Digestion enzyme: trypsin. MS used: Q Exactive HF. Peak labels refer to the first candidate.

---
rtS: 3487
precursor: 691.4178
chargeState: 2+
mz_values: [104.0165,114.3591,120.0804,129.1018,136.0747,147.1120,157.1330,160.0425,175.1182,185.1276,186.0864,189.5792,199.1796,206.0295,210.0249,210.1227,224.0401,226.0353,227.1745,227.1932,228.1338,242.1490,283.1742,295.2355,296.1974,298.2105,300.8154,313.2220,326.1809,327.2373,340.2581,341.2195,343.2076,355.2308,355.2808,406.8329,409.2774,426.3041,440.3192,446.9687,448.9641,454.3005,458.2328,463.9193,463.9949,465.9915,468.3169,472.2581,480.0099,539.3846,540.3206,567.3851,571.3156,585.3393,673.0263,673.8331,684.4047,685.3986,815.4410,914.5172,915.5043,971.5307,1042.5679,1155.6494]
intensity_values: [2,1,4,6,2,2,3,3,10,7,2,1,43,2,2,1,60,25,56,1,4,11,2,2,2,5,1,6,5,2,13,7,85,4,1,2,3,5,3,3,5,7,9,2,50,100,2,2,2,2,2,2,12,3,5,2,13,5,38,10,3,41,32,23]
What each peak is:
343.2076  y3
227.1745  b2
199.1796  a2
971.5307  y9
815.4410  y7
1042.5679  y10
1155.6494  y11
340.2581  b3
684.4047  y6
571.3156  y5
242.1490  int LAG
914.5172  y8
175.1182  y1
458.2328  y4
341.2195  int LAGV
185.1276  int LA
326.1809  y3-NH3
298.2105  int LLA
355.2308  int LLAG
228.1338  int AGV
157.1330  int LA-CO
440.3192  a5
567.3851  b6
468.3169  b5
Match: LLLAGVMLLDPAR (99%)
Mods: none
Precursor error: +3.4 ppm
Neutral mass: 1380.821 Da
Residues the ladder does not order: P11-A12